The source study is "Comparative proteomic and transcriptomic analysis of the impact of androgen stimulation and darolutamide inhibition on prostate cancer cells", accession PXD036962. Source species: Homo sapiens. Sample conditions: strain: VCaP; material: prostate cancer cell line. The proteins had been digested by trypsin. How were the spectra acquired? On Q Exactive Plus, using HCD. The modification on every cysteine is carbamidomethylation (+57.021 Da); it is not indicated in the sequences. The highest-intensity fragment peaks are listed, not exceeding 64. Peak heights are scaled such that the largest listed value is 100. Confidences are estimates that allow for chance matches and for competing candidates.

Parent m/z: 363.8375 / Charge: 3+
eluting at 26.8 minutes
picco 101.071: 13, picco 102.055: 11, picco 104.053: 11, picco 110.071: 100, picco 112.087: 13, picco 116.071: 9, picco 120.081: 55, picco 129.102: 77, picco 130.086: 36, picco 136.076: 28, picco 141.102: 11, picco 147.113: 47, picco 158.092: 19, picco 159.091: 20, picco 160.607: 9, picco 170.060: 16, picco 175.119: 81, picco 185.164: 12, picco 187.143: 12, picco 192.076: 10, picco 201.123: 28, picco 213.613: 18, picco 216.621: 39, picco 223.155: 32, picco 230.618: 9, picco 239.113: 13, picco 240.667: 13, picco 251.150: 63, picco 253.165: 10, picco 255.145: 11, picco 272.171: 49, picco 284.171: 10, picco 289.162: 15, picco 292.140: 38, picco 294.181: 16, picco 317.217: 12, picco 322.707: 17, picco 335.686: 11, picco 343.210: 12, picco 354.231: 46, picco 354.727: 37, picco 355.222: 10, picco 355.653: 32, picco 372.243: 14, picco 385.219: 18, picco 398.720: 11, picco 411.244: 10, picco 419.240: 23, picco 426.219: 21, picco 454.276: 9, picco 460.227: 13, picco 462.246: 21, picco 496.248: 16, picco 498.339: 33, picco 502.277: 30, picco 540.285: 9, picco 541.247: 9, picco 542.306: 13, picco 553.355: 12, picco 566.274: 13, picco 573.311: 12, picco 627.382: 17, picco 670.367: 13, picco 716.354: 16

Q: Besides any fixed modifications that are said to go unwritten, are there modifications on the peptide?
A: Yes; oxidation on M1 and oxidation on M6.

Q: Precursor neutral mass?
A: 1088.491 Da, obtained as 3 × (m/z − 1.00728).

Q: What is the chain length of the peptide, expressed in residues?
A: Its length is 9 residues.

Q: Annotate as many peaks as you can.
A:
175.119,y1
272.171,y2
419.240,y3
566.274,y4
158.092,y1-17
255.145,y2-17
502.277,y4-64
573.311,y5-64
670.367,y6-64
292.140,b3-64
460.227,b5-64
104.053,imm. M
110.071,imm. H
112.087,imm. R-17
120.081,imm. F

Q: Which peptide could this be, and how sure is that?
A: M[Oxidation]AHPAM[Oxidation]FPR
Estimated probability: 0.95

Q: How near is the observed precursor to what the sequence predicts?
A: Calculated m/z: 363.8371; error: +1.0 ppm.